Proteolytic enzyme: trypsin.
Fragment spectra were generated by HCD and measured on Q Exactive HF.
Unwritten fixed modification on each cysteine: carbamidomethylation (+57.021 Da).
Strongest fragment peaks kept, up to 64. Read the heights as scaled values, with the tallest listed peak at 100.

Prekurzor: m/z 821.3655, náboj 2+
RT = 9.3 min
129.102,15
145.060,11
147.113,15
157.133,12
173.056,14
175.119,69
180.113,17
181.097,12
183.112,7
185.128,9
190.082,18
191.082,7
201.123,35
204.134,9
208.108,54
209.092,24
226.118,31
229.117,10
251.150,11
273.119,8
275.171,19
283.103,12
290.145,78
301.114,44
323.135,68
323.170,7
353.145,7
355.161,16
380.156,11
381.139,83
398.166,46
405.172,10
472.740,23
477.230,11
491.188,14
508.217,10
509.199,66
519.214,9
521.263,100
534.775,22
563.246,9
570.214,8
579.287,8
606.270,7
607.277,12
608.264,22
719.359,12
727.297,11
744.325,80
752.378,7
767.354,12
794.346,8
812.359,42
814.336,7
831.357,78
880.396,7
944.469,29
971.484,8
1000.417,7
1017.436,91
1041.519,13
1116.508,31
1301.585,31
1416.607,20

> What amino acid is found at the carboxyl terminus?
The residue is arginine (R).

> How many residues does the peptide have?
14 residues in total.

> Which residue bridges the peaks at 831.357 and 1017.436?
The peaks are 186.079 apart, matching tryptophan (W) with residue mass 186.079.

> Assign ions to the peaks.
y1 +R: 175.119
y2 +D: 290.145
y3 +D: 405.172
y4 +N: 519.214
y6 +PQ: 744.325
y7 +S: 831.357
y8 +W: 1017.436
y9 +V: 1116.508
y11 +GQ: 1301.585
y12 +N[Deamidated]: 1416.607
b2 +QP: 226.118
b4 +N[Deamidated]G: 398.166
y2-NH3: 273.119
y6-NH3: 727.297
y7-NH3: 814.336
y8-NH3: 1000.417
b2-H2O: 208.108
b2-NH3: 209.092
b3-H2O: 323.135
b4-H2O: 380.156
b4-NH3: 381.139
b5-H2O: 508.217
b5-NH3: 509.199
b6-H2O: 607.277
b6-NH3: 608.264
b7-NH3: 794.346
b8-H2O: 880.396
prec-H2O 2+: 812.359
internal-N[Deamidated]G-CO: 145.060
internal-N[Deamidated]G: 173.056
internal-N[Deamidated]GQ: 301.114
internal-PQNDD: 570.214

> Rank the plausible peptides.
QPN[Deamidated]GQVWSPQNDDR
Certainty: 0.99

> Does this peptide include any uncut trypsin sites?
No missed cleavages.